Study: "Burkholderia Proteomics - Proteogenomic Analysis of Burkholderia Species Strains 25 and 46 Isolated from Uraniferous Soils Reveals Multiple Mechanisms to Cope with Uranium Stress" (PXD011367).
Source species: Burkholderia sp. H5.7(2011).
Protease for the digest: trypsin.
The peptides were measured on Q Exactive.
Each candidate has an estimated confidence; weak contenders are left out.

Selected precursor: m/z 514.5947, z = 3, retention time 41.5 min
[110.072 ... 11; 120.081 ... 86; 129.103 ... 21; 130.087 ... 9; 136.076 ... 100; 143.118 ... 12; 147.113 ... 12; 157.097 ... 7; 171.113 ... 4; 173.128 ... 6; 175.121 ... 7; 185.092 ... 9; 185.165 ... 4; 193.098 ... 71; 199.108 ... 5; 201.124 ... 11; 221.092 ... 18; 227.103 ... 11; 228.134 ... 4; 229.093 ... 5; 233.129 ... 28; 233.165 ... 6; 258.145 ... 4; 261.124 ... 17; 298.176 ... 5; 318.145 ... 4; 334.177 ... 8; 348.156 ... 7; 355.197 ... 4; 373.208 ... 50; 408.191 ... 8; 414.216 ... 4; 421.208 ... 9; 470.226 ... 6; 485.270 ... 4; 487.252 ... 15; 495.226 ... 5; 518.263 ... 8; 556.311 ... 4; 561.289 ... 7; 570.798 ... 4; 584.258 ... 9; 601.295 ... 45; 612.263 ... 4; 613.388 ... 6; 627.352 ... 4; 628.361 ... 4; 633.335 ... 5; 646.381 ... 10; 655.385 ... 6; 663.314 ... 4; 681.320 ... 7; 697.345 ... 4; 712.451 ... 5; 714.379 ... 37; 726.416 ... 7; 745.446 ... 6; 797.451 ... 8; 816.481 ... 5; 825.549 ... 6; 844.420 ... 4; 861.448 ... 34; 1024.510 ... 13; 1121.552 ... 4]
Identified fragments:
* 147.113 = y1 +K
* 373.208 = y3 +PE
* 487.252 = y4 +N
* 601.295 = y5 +N
* 714.379 = y6 +I
* 861.448 = y7 +F
* 1024.510 = y8 +Y
* 561.289 = y9 2+ +P
* 221.092 = b2 +GY
* 334.177 = b3 +L
* 421.208 = b4 +S
* 518.263 = b5 +P
* 681.320 = b6 +Y
* 129.103 = y1-H2O
* 130.087 = y1-NH3
* 258.145 = y2-H2O
* 355.197 = y3-H2O
* 470.226 = y4-NH3
* 844.420 = y7-NH3
* 663.314 = b6-H2O
* 193.098 = a2
* 157.097 = internal SP-CO
* 173.128 = internal LS-CO
* 185.092 = internal SP
* 199.108 = internal PE-CO
* 201.124 = internal LS
* 227.103 = internal PE
* 228.134 = internal IN
* 229.093 = internal NN
* 233.129 = internal PY-CO
* 261.124 = internal PY
* 298.176 = internal LSP
* 348.156 = internal SPY
* 408.191 = internal PYF
* 495.226 = internal SPYF
* 120.081 = immonium F
* 136.076 = immonium Y
Top candidate: GYLSPYFINNPEK (firm)
PTMs: none; Mass error: +3.9 ppm; Matched intensity: 82%; Backbone bonds with an ion: 10 of 12; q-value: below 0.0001; Source protein: Chaperonin GroEL (groEL, A0A081VBU0); Order not fixed by the main ion series: G1-Y2, P11-E12